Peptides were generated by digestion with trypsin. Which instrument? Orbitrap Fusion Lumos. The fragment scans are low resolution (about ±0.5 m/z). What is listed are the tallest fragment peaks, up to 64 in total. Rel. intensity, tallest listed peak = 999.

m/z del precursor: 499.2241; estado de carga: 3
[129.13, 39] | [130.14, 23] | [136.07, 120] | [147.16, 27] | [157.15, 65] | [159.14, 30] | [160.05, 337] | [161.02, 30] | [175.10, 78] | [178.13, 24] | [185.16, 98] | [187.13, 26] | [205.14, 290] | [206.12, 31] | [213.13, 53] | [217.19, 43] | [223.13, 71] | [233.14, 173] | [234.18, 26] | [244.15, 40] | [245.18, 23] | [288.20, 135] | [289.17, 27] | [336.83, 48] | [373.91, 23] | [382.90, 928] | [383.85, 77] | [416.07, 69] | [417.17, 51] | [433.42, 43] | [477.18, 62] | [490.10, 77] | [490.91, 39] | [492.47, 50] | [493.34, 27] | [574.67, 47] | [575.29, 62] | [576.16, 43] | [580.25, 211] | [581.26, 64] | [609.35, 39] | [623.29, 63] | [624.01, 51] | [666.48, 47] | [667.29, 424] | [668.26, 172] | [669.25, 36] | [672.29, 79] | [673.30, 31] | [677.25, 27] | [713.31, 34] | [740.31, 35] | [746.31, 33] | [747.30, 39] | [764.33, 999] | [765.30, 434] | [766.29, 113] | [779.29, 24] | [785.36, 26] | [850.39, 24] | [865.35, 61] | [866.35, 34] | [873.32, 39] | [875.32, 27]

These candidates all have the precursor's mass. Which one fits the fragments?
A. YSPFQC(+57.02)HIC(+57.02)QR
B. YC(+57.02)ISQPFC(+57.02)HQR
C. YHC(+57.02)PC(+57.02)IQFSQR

YSPFQC(+57.02)HIC(+57.02)QR, choice A. b and y ion matches: 8 for A, 4 for B and 3 for C.

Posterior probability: 95%
Fragment matches:
136.07  imm Y
175.10  y1
223.13  a2
233.14  b2-H2O
477.18  b4-H2O
667.29  y10²⁺
713.31  y5
873.32  y6